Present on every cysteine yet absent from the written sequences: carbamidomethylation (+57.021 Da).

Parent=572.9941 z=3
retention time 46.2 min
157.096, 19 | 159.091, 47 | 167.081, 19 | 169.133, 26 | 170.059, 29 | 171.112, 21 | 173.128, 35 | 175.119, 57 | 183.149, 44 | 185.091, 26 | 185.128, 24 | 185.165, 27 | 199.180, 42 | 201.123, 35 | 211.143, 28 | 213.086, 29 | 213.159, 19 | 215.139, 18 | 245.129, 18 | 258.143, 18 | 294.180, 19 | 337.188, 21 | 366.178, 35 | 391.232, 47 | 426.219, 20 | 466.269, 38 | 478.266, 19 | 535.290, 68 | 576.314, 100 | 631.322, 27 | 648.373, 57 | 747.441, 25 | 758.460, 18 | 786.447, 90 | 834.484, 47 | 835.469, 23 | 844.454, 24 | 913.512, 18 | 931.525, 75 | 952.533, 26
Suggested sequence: LDHPLPLPSVLGSPFK (almost certain)
Modified residues: none
Chemical formula: C82H129N19O21
Intensity explained: 68%
Bonds covered: 10 of 15
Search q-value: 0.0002
Neutral mass: 1715.960 Da
Ions assigned: y2 294.180; y3 391.232; y4 478.266; y5 535.290; y6 648.373; y7 747.441; y9 931.525; y9++ 466.269; b3 366.178; b5 576.314; b6++ 337.188; b7 786.447; y9-H2O 913.512; b9-H2O 952.533; a2 201.123; a7 758.460; int(PS-CO) 157.096; int(PS-H2O) 167.081; int(LG) 171.112; int(PL-CO) 183.149; int(PS) 185.091; int(VL-CO) 185.165; int(PL) 211.143; int(VL) 213.159; int(PF) 245.129; int(LGS) 258.143

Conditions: The material is from Nicotiana benthamiana. Enzyme: trypsin. Spectra from Q Exactive, fragmentation method HCD.